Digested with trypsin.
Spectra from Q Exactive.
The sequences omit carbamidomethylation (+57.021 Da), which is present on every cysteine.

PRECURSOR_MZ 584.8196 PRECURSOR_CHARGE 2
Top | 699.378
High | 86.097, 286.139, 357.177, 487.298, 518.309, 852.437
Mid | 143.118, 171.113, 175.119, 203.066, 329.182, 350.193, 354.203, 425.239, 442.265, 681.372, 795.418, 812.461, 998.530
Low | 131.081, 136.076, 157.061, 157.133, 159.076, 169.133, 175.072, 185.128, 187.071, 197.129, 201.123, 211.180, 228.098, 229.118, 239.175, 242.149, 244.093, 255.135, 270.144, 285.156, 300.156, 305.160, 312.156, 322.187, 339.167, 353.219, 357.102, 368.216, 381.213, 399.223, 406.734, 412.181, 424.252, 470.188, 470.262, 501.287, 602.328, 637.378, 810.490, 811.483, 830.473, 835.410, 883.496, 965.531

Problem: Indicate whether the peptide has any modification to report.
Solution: No, there is none to report.

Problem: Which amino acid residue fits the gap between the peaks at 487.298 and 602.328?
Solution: The two peaks differ by 115.030; this matches aspartate (D), residue mass 115.027.

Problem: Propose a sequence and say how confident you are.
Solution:
1. GLDALPDGAAIR (prob. 0.99)

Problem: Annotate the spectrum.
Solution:
| m/z | ion |
|---|---|
| 175.119 | y1 |
| 487.298 | y5 |
| 602.328 | y6 |
| 699.378 | y7 |
| 350.193 | y7++ |
| 812.461 | y8 |
| 406.734 | y8++ |
| 883.496 | y9 |
| 998.530 | y10 |
| 171.113 | b2 |
| 286.139 | b3 |
| 357.177 | b4 |
| 470.262 | b5 |
| 681.372 | y7-H2O |
| 339.167 | b4-H2O |
| 143.118 | a2 |
| 329.182 | a4 |
| 442.265 | a5 |
| 157.133 | int(AL-CO) |
| 159.076 | int(DA-CO) |
| 185.128 | int(AL) |
| 187.071 | int(DA) |
| 201.123 | int(LD-CO) |
| 229.118 | int(LD) |
| 244.093 | int(DGA) |
| 300.156 | int(LDA) |
| 412.181 | int(PDGAA) |
| 86.097 | Imm-L/I |

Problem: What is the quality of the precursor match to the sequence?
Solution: By calculation the m/z is 584.8197, which means an error of -0.1 ppm.

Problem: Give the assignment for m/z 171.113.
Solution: m/z 171.113 corresponds to b2, i.e. the first 2 residues (GL), charge 1+.

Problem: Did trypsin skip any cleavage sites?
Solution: None were missed.